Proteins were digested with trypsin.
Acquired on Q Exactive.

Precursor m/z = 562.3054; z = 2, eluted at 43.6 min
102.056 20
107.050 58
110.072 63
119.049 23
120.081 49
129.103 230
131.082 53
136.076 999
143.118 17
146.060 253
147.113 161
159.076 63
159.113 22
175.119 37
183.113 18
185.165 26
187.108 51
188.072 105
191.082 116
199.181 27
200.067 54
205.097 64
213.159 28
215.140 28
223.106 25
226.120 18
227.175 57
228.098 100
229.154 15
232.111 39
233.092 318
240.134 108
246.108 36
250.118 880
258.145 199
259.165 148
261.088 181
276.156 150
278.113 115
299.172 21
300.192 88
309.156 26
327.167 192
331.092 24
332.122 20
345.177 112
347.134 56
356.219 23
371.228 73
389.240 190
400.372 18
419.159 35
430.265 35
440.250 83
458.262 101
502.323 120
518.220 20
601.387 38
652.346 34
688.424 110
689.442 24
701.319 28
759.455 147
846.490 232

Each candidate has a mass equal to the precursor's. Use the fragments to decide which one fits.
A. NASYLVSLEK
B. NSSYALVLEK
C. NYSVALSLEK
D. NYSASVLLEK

D
Compare the matched b and y ions: 4 for A, 4 for B, 6 for C and 9 for D.

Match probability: 99%
Fragment assignments:
* 147.113 = y1
* 276.156 = y2
* 389.240 = y3
* 502.323 = y4
* 601.387 = y5
* 688.424 = y6
* 759.455 = y7
* 846.490 = y8
* 278.113 = b2
* 129.103 = y1-18
* 258.145 = y2-18
* 371.228 = y3-18
* 261.088 = b2-17
* 347.134 = b3-18
* 419.159 = b4-17
* 250.118 = a2
* 131.082 = int SA-28
* 159.076 = int SA
* 159.113 = int SV-28
* 185.165 = int VL-28
* 187.108 = int SV
* 199.181 = int LL-28
* 213.159 = int VL
* 227.175 = int LL
* 228.098 = int SAS-18
* 246.108 = int SAS
* 300.192 = int SVL
* 345.177 = int SASV
* 356.219 = int LLE
* 102.056 = imm E
* 136.076 = imm Y